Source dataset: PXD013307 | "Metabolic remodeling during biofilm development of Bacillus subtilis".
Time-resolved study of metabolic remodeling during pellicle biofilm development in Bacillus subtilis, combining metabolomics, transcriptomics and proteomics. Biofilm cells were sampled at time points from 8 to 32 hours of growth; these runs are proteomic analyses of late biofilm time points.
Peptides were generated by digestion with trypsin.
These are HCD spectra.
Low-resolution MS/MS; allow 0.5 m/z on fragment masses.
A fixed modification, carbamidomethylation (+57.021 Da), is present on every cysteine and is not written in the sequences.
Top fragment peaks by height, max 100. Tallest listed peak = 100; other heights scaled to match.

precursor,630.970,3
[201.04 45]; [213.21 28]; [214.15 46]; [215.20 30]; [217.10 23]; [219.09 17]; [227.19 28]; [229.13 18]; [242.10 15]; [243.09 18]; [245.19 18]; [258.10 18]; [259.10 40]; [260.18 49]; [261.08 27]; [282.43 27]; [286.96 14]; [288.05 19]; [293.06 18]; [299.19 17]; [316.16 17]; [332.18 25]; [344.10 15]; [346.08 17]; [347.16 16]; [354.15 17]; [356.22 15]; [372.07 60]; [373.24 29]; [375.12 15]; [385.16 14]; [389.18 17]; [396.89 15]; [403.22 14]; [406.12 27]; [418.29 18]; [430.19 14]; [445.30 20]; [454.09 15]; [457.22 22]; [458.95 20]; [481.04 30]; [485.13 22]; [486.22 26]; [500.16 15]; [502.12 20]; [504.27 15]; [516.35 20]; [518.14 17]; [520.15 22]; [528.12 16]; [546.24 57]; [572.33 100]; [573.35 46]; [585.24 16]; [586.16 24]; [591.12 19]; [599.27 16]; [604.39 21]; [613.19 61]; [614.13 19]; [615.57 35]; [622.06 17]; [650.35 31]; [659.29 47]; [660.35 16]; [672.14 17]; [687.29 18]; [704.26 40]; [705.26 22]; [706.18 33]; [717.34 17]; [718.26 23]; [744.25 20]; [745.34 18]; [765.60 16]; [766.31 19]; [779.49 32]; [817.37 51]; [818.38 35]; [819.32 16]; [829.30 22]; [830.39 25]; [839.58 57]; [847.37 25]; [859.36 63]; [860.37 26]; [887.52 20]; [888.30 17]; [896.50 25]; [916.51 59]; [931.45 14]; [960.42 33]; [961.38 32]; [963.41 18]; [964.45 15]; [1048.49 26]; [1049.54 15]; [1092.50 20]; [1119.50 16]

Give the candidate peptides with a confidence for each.
VNFDDAHEAIETMASIK
Reliability: almost certain, 99%

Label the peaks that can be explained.
b2 (214.15), y2 (260.18), y4 (418.29), b9^2 (500.16), b5 (591.12), y11^2 (615.57), y6 (650.35), b12^2 (672.14), y7 (779.49), y15^2 (839.58), y16^2 (896.50), y9 (963.41), y10 (1092.50)

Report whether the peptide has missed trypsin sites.
No, none.